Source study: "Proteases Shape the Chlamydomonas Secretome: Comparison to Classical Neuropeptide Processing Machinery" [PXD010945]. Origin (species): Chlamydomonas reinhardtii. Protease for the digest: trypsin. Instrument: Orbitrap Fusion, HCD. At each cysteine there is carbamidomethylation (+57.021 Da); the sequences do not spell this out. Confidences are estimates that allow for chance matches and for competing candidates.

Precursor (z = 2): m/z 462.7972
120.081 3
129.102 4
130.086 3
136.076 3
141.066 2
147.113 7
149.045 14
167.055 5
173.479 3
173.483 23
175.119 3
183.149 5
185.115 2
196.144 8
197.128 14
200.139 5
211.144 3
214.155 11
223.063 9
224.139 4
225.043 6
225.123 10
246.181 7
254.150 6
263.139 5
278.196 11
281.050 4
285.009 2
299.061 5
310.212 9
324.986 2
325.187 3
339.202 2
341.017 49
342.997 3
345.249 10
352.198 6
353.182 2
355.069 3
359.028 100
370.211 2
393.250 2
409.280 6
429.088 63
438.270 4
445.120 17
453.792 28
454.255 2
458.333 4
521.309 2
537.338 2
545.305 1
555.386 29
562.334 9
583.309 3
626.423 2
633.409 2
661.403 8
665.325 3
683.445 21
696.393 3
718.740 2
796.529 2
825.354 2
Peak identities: 147.11: y1 +K; 246.18: y2 +V; 345.25: y3 +V; 458.33: y4 +I; 555.39: y5 +P; 278.20: y5^2; 626.42: y6 +A; 683.45: y7 +G; 796.53: y8 +L; 370.21: b4; 129.10: y1-H2O; 130.09: y1-NH3; 224.14: b2-H2O; 225.12: b2-NH3; 352.20: b4-H2O; 353.18: b4-NH3; 562.33: b6-H2O; 661.40: b7-H2O; 214.16: a2; 453.79: parent-H2O^2; 310.21: int. PIV; 339.20: int. LGAP; 409.28: int. PIVV
Candidate sequences:
* QLGAPIVVK (0.99)
Modified residues: none; Precursor mass error: -0.6 ppm; Matched intensity: 33%; Bonds covered: 8 of 8; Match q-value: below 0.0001; Protein: phosphoribosylamine--glycine ligase (CHLRE_18g749497v5, A0A2K3CNK2); Protein positions: 169-177; Organism: Chlamydomonas reinhardtii; Observed mass: 923.580 Da; Residues whose order the peaks leave open: none